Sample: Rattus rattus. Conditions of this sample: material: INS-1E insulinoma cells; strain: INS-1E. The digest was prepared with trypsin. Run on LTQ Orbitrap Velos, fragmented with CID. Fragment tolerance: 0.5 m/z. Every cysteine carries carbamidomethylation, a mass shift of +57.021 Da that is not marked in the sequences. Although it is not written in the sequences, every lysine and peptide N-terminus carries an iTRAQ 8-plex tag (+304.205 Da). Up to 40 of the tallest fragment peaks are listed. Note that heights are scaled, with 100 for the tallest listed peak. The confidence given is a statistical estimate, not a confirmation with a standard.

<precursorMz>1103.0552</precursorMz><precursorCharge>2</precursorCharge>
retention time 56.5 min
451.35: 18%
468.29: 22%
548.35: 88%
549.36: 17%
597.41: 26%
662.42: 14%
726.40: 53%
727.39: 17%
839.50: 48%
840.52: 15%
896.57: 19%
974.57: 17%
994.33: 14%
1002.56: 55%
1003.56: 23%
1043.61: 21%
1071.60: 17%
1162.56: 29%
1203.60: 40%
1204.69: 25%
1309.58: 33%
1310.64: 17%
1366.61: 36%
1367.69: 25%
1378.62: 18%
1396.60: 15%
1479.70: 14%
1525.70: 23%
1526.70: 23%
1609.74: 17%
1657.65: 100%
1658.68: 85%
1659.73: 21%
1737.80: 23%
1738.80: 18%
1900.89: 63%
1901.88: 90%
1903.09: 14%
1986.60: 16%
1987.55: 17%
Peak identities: y1 451.35, b1 468.29, y2 548.35, y2 iso1 549.36, b2 597.41, y3 662.42, b3 726.40, b3 iso1 727.39, b4 839.50, b4 iso1 840.52, y5 896.57, a5 974.57, b5 1002.56, b5 iso1 1003.56, y6 1043.61, b6 1162.56, y7 1203.60, y7 iso1 1204.69, b7 1309.58, b7 iso1 1310.64, y8 1366.61, y8 iso1 1367.69, b8-H2O 1378.62, b8 1396.60, y9 1479.70, b9-H2O 1525.70, b9-H2O iso1 1526.70, b10 1657.65, b10 iso1 1658.68, y11 or b11-NH3 1737.80
Call: YEELYCFSFNPK
Reliability: very high
Other possibilities: -
Mods: only the fixed ones | Calculated mass: 2204.1074 Da | Mass error: -5.2 ppm | Share of listed intensity explained: 77% | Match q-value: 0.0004 | Protein: Myotubularin related protein 7 (Mtmr7, A0A8I6GGY0) | Location: 130-141